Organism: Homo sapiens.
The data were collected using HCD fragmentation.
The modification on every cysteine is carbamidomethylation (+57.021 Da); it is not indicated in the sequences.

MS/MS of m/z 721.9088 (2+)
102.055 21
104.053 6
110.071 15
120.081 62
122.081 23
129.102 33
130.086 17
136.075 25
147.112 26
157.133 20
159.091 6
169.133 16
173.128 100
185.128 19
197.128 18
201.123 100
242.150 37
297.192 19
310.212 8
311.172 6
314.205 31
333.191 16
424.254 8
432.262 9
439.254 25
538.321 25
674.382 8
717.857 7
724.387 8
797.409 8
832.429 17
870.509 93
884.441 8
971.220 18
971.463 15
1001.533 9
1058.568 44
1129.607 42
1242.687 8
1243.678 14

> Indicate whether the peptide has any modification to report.
None.

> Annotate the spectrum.
102.055: E immonium
104.053: M immonium
129.102: y1-H2O
130.086: y1-NH3
147.112: y1
157.133: internal-IA-CO
159.091: W immonium
169.133: internal-PV-CO
173.128: a2
185.128: internal-IA
197.128: internal-PV
201.123: b2
242.150: internal-IAG
310.212: internal-PVL
314.205: b3
333.191: y2
424.254: b5-H2O
432.262: y3
439.254: internal-PVLE
538.321: internal-PVLEV
674.382: y5
870.509: y7
1001.533: y8
1058.568: y9
1129.607: y10
1242.687: y11

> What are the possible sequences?
  SIIAGMPVLEVWK (prob. 0.99)

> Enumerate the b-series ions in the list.
b2 and b3.

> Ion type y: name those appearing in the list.
y1, y2, y3, y5, y7, y8, y9, y10 and y11.

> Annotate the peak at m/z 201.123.
For m/z 201.123, the assignment is b2: the first 2 residues (SI), charge 1+.

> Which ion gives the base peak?
Ion: a2. m/z: 173.128. Corresponds to the first 2 residues (SI), charge 1+, minus CO.